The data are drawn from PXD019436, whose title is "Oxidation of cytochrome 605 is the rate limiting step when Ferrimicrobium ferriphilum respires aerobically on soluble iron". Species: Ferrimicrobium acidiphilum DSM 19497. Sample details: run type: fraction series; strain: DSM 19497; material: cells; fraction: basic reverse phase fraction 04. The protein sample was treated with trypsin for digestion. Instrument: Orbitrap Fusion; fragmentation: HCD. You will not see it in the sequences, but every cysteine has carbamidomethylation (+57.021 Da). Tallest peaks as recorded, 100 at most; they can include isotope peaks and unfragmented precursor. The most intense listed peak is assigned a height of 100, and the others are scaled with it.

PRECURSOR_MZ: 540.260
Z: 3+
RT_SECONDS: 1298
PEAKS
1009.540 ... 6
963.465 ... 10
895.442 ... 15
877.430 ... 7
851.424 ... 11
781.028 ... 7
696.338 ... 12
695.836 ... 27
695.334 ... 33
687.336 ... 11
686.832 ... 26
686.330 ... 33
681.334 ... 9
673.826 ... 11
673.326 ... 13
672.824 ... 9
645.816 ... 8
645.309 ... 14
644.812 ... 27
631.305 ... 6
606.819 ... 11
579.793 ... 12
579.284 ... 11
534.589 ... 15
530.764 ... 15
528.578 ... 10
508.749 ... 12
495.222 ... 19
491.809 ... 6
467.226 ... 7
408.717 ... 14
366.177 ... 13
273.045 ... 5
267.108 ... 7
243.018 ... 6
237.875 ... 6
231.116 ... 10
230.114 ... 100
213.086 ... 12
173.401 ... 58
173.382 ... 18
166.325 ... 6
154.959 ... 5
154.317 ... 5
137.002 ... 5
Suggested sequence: LDHEPNRTPPMTPN [firm]
Chemical formula: C68H107N21O23S; Cleavages seen: 7 of 13; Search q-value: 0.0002; From protein: DUF1844 domain-containing protein (FEAC_19340, A0A0D8FTR5); Taxon: Ferrimicrobium acidiphilum; Termini: one end was not made by the enzyme
Peaks accounted for: 230.114 y2; 686.330 b12-H2O++; 695.334 b12++; 644.812 b11++; 695.836 b12++ M+1; 686.832 b12-H2O++ M+1; 495.222 b4; 530.764 b9++; 895.442 y8-H2O; 534.589 parent-NH3+++; 645.309 b11++ M+1; 366.177 b3; 696.338 b12++ M+2; 213.086 y2-NH3; 687.336 b12-H2O++ M+2; 579.284 b10++; 963.465 b8; 231.116 y2 M+1; 645.816 b11++ M+2; 467.226 a4; 267.108 internal-HE